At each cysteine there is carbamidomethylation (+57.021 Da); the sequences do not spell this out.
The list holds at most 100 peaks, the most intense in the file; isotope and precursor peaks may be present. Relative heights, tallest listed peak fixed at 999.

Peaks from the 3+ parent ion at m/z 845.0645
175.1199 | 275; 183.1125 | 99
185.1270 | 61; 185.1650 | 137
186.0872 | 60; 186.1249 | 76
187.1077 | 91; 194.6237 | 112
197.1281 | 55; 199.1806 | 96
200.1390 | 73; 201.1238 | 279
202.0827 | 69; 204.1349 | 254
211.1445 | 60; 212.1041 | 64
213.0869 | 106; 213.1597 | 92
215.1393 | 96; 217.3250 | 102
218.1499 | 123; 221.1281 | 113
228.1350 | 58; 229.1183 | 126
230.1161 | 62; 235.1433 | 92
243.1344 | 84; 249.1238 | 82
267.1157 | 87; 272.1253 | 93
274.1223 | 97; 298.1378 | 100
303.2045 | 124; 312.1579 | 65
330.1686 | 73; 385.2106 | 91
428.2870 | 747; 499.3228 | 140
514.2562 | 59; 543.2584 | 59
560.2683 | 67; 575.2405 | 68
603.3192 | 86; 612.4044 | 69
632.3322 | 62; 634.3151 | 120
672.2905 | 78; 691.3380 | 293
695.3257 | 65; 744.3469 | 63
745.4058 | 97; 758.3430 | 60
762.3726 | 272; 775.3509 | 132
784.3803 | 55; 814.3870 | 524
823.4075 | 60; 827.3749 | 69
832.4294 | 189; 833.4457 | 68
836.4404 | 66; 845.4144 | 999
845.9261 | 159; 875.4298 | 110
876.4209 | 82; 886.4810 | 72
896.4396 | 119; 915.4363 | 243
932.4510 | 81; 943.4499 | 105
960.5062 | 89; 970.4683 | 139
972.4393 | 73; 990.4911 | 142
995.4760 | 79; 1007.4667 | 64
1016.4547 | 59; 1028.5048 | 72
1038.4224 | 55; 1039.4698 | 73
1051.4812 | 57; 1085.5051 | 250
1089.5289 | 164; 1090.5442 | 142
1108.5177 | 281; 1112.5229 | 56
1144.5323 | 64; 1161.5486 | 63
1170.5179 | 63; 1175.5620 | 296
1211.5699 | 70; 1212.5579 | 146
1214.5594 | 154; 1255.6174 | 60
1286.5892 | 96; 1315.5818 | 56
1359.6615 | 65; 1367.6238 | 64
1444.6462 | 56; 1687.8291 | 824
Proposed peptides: {"EIRDVLDEDETEEQSLEEAVGK": "near certain, 99%"}
Modifications: none
Elemental formula: C104H169N27O46
Theoretical neutral mass: 2532.1715 Da
Intensity explained: 17%
Cleavages seen: 13 of 21
Observed mass: 2532.172 Da
Matched peaks:
186.12	y2-H2O
187.11	y2-NH3
204.13	y2
215.14	a2
243.13	b2
249.12	b4-NH3 2+
303.20	y3
514.26	b4
543.26	b9 2+
632.33	y6
745.41	y7
832.43	y8
960.51	y9
970.47	b8
1085.51	b9
1089.53	y10
1214.56	b10
1315.58	b11
1444.65	b12

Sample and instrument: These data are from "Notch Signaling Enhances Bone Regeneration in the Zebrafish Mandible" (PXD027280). Derived from Danio rerio. Sample conditions: material: regenerating mandible tissue. The enzyme used for digestion was trypsin. The mass spectrometer was Q Exactive HF. Fragment m/z values are singly charged equivalents where a charge could be assigned, and as recorded otherwise.